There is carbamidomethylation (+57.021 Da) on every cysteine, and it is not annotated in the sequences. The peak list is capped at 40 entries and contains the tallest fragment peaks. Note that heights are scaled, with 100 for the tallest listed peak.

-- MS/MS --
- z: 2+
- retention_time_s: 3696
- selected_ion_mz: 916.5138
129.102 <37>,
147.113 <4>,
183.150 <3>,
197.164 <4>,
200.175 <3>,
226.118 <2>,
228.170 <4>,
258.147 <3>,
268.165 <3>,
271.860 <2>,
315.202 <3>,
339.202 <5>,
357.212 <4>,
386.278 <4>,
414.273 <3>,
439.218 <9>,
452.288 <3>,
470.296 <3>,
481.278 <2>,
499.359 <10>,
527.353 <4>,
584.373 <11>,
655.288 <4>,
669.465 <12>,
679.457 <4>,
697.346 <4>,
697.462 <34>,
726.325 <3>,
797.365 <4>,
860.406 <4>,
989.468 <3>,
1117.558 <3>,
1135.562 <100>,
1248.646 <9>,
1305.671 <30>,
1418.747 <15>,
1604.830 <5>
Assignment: KVSVIGLPGALAASEYEK
Conf.: 0.50
Lower-ranked matches: KVSVIGIPGALAASEYEK (prob. 0.50)
These differ only by I and L, which have the same mass.
Precursor neutral mass: 1831.013 Da
Fragment assignments for the first candidate: y1-18 at 129.102, y1 at 147.113, a2 at 200.175, internal-PGA at 226.118, b2 at 228.170, y2-18 at 258.147, internal-GLP at 268.165, b3 at 315.202, internal-LPGA at 339.202, internal-SVIG at 357.212, a4 at 386.278, b4 at 414.273, y3 at 439.218, internal-PGALAA at 481.278, a5 at 499.359, b5 at 527.353, b6 at 584.373, y5 at 655.288, a7 at 669.465, b7-18 at 679.457, b7 at 697.462, y6 at 726.325, y7 at 797.365, y11-18 at 1117.558, y11 at 1135.562, y12 at 1248.646, y13 at 1305.671, y14 at 1418.747, y16 at 1604.830

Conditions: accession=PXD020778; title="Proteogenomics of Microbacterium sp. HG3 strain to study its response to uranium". The origin of the sample is Microbacterium sp. Sample details: strain: HG3. enzyme=trypsin. The spectra were recorded on Q Exactive HF.